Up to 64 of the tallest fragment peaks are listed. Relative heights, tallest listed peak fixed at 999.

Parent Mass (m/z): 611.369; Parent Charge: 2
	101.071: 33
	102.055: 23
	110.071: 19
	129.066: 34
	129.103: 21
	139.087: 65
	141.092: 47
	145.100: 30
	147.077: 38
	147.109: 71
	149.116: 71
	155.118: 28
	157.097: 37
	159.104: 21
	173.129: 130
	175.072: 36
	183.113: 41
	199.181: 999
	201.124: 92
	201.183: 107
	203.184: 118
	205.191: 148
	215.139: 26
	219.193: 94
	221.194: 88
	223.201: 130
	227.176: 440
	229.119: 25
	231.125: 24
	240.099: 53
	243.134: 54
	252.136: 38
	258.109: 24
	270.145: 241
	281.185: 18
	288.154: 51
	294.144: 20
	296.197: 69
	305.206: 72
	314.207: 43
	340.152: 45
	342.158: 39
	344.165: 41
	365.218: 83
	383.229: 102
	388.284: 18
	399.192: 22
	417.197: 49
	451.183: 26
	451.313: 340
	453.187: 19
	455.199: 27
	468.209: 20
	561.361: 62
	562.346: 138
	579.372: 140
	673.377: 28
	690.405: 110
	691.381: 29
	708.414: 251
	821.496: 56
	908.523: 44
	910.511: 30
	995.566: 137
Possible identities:
1) IISSIEQK(itraq8) [near certain]
PTMs: an iTRAQ 8-plex tag on K8
Chemical formula: C47[13C]7H96N13[15N]O17
Theoretical neutral mass: 1220.7283 Da
Explained intensity: 68%
Bonds covered: 6 of 7
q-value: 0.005
Neutral mass: 1220.723 Da
Order taken from the database: none
Assigned peaks:
ion	m/z
immonium Q	101.071
immonium E	102.055
int. SS-CO	147.077
int. IS-CO	173.129
int. SS	175.072
int. IS-H2O	183.113
a2	199.181
int. IS	201.124
int. IE-CO	215.139
b2	227.176
int. IE	243.134
int. EQ	258.109
int. ISS-H2O	270.145
int. ISS	288.154
b3-H2O	296.197
b3	314.207
b4-H2O	383.229
int. SSIE	417.197
y1	451.313
y2-H2O	561.361
y2-NH3	562.346
y2	579.372
y3-H2O	690.405
y3-NH3	691.381
y3	708.414
y4	821.496
y5	908.523
y6	995.566

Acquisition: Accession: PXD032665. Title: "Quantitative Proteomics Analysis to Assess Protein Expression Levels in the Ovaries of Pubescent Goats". The sample derives from Capra hircus. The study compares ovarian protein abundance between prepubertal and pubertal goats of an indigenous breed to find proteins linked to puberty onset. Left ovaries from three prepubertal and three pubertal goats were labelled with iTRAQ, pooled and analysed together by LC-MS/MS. Conditions of this sample: strain: Anhui white goat; material: ovary; itraq mix: prepubertal and pubertal ovaries. Protein digestion was performed with trypsin. MS used: Q Exactive HF.